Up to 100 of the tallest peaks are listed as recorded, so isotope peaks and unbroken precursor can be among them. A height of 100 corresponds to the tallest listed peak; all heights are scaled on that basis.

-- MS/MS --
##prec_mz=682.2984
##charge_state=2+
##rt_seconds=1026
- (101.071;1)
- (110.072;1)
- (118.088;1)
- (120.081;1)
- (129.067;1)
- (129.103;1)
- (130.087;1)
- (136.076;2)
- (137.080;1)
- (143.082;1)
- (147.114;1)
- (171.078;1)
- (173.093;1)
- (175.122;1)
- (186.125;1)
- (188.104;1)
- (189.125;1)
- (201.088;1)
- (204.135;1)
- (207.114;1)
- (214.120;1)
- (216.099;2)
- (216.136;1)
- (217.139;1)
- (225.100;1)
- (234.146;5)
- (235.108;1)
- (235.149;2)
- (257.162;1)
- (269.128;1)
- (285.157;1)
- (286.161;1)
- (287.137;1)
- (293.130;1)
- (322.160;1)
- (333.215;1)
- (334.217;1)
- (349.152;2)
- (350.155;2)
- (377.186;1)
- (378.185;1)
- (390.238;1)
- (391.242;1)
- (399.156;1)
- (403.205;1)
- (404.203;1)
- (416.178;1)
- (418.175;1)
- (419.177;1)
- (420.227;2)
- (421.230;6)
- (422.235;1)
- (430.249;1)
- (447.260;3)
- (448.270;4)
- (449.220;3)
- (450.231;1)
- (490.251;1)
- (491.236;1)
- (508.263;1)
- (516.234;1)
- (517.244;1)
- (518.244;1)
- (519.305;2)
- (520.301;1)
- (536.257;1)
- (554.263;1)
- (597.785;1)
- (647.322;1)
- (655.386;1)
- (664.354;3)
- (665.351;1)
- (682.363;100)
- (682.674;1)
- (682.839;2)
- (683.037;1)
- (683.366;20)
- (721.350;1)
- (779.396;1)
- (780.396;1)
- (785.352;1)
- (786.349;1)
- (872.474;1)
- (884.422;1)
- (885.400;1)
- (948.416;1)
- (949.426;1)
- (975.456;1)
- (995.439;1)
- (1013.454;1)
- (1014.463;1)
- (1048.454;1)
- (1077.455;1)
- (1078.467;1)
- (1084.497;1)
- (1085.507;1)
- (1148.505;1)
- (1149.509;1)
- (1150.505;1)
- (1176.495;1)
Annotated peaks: {"147.114": "y1+", "204.135": "y2+", "785.352": "y7+", "948.416": "y8+", "1077.455": "y9+", "1148.505": "y10+", "216.099": "b2+", "287.137": "b3+", "416.178": "b4+", "129.103": "y1-H2O+", "130.087": "y1-NH3+", "186.125": "y2-H2O+", "721.350": "y7-CH4SO+", "884.422": "y8-CH4SO+", "1013.454": "y9-CH4SO+", "1084.497": "y10-CH4SO+", "269.128": "b3-H2O+", "399.156": "b4-NH3+", "188.104": "a2+", "136.076": "immonium Y", "786.349": "y7+ isotope", "949.426": "y8+ isotope", "1014.463": "y9-CH4SO+ isotope", "1078.467": "y9+ isotope", "1085.507": "y10-CH4SO+ isotope", "1149.509": "y10+ isotope", "1150.505": "y10+ 2nd isotope"}
Ranked matches:
#1 NTAEYGDYM(ox)VGK (prob. 90%)
Mods: oxidation on M9 | Chemical formula: C58H86N14O22S | Calculated monoisotopic mass: 1362.5762 Da | Error: +4.4 ppm | Explained intensity: 9% | Specificity: one end was not made by the enzyme

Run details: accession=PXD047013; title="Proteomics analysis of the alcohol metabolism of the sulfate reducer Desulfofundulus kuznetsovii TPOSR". Taxon: Desulfofundulus sp. TPOSR. Sample details: strain: TPOSR (DSM 110707); genome: GCF_011393055.1; material: cells; treatment: methanol (20 mM) as electron donor; time: mid-exponential phase. Cleaved with trypsin. Peptides were fragmented with HCD and the spectra were recorded on Orbitrap Exploris 480.